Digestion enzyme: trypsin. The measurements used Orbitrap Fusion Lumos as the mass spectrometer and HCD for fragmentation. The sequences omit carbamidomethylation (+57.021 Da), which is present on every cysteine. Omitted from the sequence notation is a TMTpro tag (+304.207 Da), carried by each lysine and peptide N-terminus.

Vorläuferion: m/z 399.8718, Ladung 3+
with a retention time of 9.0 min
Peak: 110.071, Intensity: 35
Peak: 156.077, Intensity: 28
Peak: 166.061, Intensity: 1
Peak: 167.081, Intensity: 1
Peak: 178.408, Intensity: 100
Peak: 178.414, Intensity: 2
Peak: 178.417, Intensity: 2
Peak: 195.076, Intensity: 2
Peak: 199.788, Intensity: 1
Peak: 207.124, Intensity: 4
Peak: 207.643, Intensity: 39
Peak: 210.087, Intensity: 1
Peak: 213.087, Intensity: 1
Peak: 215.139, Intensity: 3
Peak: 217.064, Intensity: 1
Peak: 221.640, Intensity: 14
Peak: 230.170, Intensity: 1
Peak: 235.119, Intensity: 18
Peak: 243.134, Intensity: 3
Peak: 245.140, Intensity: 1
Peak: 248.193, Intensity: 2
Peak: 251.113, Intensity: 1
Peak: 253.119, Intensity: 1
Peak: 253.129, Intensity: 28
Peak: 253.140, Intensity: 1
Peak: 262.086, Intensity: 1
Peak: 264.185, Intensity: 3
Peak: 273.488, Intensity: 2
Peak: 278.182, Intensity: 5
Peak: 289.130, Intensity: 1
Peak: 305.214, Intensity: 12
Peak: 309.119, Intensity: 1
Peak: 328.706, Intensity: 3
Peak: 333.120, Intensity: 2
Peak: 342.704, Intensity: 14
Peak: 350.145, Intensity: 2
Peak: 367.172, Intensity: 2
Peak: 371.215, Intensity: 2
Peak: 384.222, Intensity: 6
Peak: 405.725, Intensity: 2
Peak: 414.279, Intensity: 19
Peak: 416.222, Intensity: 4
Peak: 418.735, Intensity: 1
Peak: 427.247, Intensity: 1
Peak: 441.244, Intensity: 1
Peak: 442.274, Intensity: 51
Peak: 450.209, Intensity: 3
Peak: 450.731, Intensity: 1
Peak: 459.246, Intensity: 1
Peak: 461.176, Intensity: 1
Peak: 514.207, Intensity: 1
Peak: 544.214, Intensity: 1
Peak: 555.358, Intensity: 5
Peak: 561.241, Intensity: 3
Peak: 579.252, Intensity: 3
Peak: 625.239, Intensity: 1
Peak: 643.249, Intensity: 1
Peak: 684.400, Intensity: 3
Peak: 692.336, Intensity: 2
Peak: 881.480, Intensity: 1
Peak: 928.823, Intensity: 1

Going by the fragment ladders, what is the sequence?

Converting the precursor at m/z 399.8718 (3+) to neutral mass gives 1196.594 Da.

y series | from C-terminus | start H2O + H+ (19.018):
y1 156.077: +137.059 = H
y2 253.129: +97.052 = P
y3 367.172: +114.043 = N
y4 514.207: +147.035 = M(+15.99)
y5 643.249: +129.042 = E
Going from the last y ion to the whole peptide (MH+): 554.35 = maybe H + L/I, after taking off the terminal +304.21; order not shown

From the N-terminus, the b series, with one proton (1.007) as its origin:
b1 442.274: +441.267 = H with the terminal +304.21
b2 555.358: +113.084 = L/I
b3 684.400: +129.042 = E

We match the spectrum to HLEM[Oxidation]NPH, calculated mass 1196.593 Da. Telling L from I takes more than these masses.

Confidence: 0.99
Marked peaks:
y1	156.08
y2	253.13
y3	367.17
y4	514.21
y5	643.25
b1	442.27
b1 2+	221.64
b2	555.36
b2 2+	278.18
b3	684.40
b3 2+	342.70
b4 2+	416.22
y2-H2O	235.12
y3-NH3	350.15
y4-CH4SO	450.21
y5-CH4SO	579.25
y5-H2O	625.24
y6-CH4SO	692.34
b5-CH4SO	881.48
a1	414.28
internal LE-CO	215.14
internal LE	243.13
internal M[Oxidation]N	262.09
Imm-H	110.07
tag ion	305.21